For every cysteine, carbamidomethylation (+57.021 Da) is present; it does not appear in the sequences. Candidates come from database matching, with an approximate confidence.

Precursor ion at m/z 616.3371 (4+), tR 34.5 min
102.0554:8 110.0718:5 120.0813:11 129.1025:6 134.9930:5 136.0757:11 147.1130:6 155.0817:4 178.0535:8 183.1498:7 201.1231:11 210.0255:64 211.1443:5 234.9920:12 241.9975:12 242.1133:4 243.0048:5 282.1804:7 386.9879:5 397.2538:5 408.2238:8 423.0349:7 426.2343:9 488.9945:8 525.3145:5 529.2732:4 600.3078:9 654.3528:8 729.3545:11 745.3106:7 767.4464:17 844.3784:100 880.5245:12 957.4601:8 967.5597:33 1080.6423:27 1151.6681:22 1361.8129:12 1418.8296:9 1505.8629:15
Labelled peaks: y1 +K (147.1130), y3 +HL (397.2538), y4 +Q (525.3145), y5 +E (654.3528), y6 +I (767.4464), y7 +I (880.5245), y8 +S (967.5597), y9 +I (1080.6423), y10 +A (1151.6681), y12 +PL (1361.8129), y13 +G (1418.8296), y14 +S (1505.8629), b5 (529.2732), b6 +A (600.3078), b7 +E (729.3545), b8 +D (844.3784), b9 +L (957.4601), y1-H2O (129.1025), internal GP (155.0817), internal PL-CO (183.1498), internal LS (201.1231), internal PL (211.1443), internal SGP (242.1133), internal PLA (282.1804), imm(E) (102.0554), imm(H) (110.0718)
Possible peptides:
  VSRGEAEDLSGPLAISIIEQHLK: 0.99
Formula: C107H180N30O36
Intensity explained: 68%
Backbone bonds with an ion: 16 of 22
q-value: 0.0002
From protein: molybdopterin molybdotransferase (ACA1_301690, L8HJW0)
Residues: 21-43
Order taken from the database: V1-E5, P12-L13, H21-L22

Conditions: The sample originates from Acanthamoeba castellanii str. Neff. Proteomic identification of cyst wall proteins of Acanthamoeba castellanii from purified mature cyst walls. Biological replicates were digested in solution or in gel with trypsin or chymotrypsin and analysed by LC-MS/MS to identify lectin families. Recorded for this sample: strain: Neff; material: purified mature cyst walls. Protein cleavage by trypsin.